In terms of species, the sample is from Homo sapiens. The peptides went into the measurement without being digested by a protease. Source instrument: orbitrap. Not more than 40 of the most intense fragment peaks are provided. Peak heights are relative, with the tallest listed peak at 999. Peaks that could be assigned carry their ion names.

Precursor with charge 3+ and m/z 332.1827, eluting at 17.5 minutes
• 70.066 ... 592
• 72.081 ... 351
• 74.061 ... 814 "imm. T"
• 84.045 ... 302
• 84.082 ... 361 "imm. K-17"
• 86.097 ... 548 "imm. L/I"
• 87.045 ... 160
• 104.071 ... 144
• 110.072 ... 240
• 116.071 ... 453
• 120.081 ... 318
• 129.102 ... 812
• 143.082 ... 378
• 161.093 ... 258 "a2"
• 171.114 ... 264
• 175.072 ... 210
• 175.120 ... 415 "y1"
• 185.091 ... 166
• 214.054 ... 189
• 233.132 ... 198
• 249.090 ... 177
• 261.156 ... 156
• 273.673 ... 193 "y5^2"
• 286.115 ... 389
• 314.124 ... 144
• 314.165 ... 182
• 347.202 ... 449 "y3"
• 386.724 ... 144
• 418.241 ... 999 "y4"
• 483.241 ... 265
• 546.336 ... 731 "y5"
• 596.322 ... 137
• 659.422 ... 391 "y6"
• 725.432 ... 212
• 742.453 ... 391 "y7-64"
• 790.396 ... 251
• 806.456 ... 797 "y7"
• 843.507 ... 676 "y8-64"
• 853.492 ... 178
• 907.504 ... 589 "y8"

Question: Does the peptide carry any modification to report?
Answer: Yes, as follows: oxidation on M3.

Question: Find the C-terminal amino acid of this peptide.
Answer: R, arginine.

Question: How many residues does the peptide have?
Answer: 9 residues long.

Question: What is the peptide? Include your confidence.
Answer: STM[Oxidation]IKATAR
Estimated confidence: firm, 99%

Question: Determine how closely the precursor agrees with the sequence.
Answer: m/z calculated: 332.1832. Resulting error: -1.4 ppm.

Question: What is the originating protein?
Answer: Protein argonaute-4 (AGO4, Q9HCK5), residues 352 to 360; the same sequence is also encoded elsewhere (other genes: 2).

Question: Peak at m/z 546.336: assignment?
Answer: The identity of the m/z 546.336 peak is y5: the last 5 residues (KATAR), charge 1+.